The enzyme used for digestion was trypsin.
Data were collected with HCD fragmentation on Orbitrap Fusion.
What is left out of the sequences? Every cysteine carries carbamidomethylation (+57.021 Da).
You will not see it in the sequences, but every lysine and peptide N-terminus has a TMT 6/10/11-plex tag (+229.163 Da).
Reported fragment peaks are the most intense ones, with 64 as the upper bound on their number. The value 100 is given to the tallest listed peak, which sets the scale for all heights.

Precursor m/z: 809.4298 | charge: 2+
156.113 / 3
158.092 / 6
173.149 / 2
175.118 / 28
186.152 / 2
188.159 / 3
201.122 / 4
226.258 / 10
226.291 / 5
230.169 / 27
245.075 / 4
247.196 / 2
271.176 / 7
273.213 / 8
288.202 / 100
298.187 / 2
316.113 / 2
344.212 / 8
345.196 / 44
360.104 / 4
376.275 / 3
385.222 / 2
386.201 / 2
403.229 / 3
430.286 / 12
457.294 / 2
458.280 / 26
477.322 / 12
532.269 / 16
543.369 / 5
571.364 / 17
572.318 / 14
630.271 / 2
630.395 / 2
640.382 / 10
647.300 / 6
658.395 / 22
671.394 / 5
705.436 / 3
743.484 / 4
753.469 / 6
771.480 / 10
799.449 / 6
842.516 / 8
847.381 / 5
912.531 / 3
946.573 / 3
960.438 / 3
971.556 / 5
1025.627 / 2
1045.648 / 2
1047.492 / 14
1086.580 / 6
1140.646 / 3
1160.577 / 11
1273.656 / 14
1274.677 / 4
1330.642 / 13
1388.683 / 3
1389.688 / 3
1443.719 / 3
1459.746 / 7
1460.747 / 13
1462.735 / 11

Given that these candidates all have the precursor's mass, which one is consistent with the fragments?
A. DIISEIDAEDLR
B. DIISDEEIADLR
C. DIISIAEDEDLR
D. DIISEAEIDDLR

The peptide is DIISIAEDEDLR (C). Count of matched b and y ions: 14 for A, 12 for B, 18 for C and 12 for D.

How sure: very high
Annotated peaks:
y1 +R 175.118
y2 +L 288.202
y3 +D 403.229
y4 +E 532.269
y5 +D 647.300
y7 +AE 847.381
y9 +SI 1047.492
y10 +I 1160.577
y11 +I 1273.656
b1 +D 345.196
b2 +I 458.280
b3 +I 571.364
b4 +S 658.395
b5 +I 771.480
b6 +A 842.516
b7 +E 971.556
b8 +D 1086.580
b10 +ED 1330.642
y1-NH3 158.092
y2-NH3 271.176
y3-H2O 385.222
y3-NH3 386.201
y5-NH3 630.271
b4-H2O 640.382
b5-H2O 753.469
a2 430.286
a3 543.369
a5 743.484
int(IS) 201.122
int(ED) 245.075
int(AED) 316.113
int(DED) 360.104
whole tag 230.169